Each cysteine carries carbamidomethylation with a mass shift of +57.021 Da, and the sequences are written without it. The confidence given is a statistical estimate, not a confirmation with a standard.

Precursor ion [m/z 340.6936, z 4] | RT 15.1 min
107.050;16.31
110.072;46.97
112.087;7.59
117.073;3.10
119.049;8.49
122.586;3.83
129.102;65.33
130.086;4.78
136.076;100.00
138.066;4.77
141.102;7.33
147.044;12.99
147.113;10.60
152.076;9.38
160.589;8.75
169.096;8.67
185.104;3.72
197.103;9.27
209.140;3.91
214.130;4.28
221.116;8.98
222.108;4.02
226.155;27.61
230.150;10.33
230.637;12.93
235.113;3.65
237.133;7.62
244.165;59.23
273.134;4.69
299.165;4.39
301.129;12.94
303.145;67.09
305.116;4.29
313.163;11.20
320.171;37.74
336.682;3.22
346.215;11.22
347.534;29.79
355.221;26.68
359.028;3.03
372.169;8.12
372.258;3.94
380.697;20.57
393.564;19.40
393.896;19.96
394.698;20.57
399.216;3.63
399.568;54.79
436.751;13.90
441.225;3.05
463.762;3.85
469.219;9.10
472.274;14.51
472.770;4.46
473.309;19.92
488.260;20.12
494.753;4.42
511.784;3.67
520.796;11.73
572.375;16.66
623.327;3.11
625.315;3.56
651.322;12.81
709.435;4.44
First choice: YRPAYHVTKPK
Conf.: 99%
Chemical formula: C64H98N18O15
Monoisotopic mass: 1358.7459 Da
Precursor error: -0.4 ppm
Matched intensity: 80%
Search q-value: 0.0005
Source protein: Myofilin (PSYICH_LOCUS15409, A0A9P0D7X3)
Position in protein: 111-121
Order taken from the database: none
Ions assigned:
- 136.076: imm(Y)
- 303.145: b2-NH3
- 129.102: y1-H2O
- 244.165: y2
- 399.568: y10+++
- 110.072: imm(H)
- 320.171: b2
- 347.534: y9+++
- 226.155: y2-H2O
- 355.221: y6++
- 394.698: b6++
- 488.260: b4
- 473.309: y4
- 572.375: y5
- 472.274: y8++
- 436.751: y7++
- 301.129: int(YH)
- 651.322: b5
- 520.796: y9++
- 346.215: y6-H2O++
- 147.113: y1
- 230.150: int(TK)
- 152.076: b2-NH3++
- 469.219: int(PAYH)
- 160.589: b2++
- 169.096: int(PA)
- 372.169: int(AYH)
- 237.133: int(HV)
- 112.087: imm(R-NH3)
- 141.102: int(PA-CO)
- 130.086: y1-NH3
- 273.134: int(YH-CO)
- 709.435: y6
- 494.753: b8++
- 372.258: y3
- 209.140: int(HV-CO)
- 463.762: y8-NH3++
- 122.586: y2++
- 399.216: b3-H2O
- 623.327: a5

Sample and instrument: This one is from Psylliodes chrysocephalus. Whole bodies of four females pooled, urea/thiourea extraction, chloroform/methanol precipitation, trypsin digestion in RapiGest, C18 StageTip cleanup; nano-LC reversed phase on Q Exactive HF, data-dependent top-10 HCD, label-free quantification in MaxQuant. Experimental condition: material: whole body, adult females (pool of 4). The proteins had been digested by trypsin. Fragmented using HCD.